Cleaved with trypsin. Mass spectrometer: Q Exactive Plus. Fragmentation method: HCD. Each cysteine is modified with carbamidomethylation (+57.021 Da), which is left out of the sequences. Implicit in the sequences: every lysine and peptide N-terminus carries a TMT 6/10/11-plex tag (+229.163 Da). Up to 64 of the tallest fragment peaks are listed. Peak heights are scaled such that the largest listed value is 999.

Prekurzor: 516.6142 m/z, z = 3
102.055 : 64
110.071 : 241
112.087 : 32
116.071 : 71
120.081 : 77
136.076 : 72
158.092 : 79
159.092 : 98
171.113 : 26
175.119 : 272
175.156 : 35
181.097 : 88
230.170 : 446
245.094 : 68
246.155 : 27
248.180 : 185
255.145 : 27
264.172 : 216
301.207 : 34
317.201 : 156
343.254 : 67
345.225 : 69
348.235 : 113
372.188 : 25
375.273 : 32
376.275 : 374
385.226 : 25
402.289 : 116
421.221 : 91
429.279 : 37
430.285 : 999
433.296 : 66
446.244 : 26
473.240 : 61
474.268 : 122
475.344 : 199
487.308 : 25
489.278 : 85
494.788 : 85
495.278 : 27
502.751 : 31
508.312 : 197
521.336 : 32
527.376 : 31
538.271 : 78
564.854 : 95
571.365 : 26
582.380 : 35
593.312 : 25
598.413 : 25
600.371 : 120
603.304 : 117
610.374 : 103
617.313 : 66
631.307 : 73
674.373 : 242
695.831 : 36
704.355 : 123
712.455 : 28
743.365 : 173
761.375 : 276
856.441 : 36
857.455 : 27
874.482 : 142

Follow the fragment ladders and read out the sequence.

Precursor (3+) at m/z 516.6142: neutral mass 1546.821 Da.

y ladder from the C-terminus, baseline water + proton = 19.018:
y1 175.119: +156.101 = R
y2 246.155: +71.036 = A
y3 345.225: +99.070 = V
y4 474.268: +129.043 = E
y5 603.304: +129.036 = E
y6 704.355: +101.051 = T
y7 761.375: +57.020 = G
From the final y ion to the whole peptide (MH+): 786.45 = a stretch of undetermined residues

b series, N-terminal residue first, counted from a proton (1.007):
b1 317.201: +316.194 = S with the terminal +229.16
b2 430.285: +113.084 = L/I
b4 674.373: +244.088 = a gap (could be D + E, or M(+15.99) + P, in either order)

From b 674.373, y 761.375 and the neutral mass: 113.09 = L/I

These singly charged ions give only part of the sequence: SL[gap 244.088]LGTEEVAR. I and L are not distinguished.

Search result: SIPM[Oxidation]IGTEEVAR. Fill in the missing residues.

PM[Oxidation] accounts for the 244.088 gap (calc. 244.088).
Total: 1546.823 Da calculated, 1546.821 Da from the precursor.

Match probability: 0.99
Matched peaks: 430.285 = b2, 230.170 = cleaved tag, 761.375 = y7, 175.119 = y1, 674.373 = b4, 743.365 = y7-H2O, 317.201 = b1, 704.355 = y6, 474.268 = y4, 603.304 = y5, 402.289 = a2, 610.374 = b4-CH4SO, 158.092 = y1-NH3, 345.225 = y3, 102.055 = immonium E, 112.087 = immonium R-NH3, 246.155 = y2, 495.278 = precursor-CH4SO+++, 372.188 = y7-H2O++